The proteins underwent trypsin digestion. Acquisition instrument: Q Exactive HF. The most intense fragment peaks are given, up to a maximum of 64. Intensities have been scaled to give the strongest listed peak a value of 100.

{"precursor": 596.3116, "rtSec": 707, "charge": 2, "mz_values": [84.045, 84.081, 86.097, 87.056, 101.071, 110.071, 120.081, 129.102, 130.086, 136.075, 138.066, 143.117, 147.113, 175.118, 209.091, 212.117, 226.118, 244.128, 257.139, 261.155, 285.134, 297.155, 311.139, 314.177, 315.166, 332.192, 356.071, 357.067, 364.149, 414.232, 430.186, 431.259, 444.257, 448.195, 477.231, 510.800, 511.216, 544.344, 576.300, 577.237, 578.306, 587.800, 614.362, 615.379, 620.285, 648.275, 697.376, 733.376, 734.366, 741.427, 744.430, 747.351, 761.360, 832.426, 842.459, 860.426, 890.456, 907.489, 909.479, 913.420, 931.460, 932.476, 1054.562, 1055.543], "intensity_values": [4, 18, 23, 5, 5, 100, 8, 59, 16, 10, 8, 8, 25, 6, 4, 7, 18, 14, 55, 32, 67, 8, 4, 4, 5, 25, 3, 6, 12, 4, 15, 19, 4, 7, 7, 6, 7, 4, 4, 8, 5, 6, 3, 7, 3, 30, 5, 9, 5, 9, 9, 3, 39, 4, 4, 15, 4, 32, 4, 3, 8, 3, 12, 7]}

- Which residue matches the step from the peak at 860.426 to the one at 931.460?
  The difference is 71.034, which corresponds to alanine (A), residue mass 71.037.

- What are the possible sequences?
  - HFYDAIIANK: confident

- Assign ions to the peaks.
  84.081,immonium K-NH3
86.097,immonium L/I
87.056,immonium N
110.071,immonium H
120.081,immonium F
129.102,y1-H2O
130.086,y1-NH3
136.075,immonium Y
147.113,y1
244.128,y2-NH3
257.139,a2
261.155,y2
285.134,b2
311.139,FY internal
315.166,y3-NH3
332.192,y3
430.186,b3-H2O
448.195,b3
587.800,parent-NH3++
744.430,y7
747.351,b6
860.426,b7
890.456,y8-NH3
907.489,y8
931.460,b8
1054.562,y9

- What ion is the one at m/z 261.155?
  The peak at m/z 261.155 is y2: the last 2 residues (NK), charge 1+.